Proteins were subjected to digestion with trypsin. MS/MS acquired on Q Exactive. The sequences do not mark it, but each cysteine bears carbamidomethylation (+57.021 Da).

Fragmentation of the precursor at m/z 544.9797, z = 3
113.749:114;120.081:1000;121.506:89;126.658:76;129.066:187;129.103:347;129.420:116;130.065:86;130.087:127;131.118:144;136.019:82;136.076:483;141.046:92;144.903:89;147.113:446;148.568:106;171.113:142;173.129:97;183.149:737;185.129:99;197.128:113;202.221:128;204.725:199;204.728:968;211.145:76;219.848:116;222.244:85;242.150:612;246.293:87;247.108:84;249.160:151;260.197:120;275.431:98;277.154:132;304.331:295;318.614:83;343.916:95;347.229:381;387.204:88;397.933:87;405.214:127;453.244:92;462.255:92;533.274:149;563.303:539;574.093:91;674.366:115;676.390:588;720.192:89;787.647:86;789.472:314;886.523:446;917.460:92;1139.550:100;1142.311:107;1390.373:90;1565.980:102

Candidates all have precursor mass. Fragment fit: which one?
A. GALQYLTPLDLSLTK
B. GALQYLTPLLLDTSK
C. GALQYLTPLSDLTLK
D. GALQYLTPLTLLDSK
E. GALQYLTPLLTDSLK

The answer is E.

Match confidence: confident
Identified fragments: b2 = 129.066; y1-H2O = 129.103; y1-NH3 = 130.087; imm(Y) = 136.076; y1 = 147.113; b3 = 242.150; y2 = 260.197; y3 = 347.229; int LQY = 405.214; y4 = 462.255; b5 = 533.274; y5 = 563.303; y6 = 676.390; y7 = 789.472; y8 = 886.523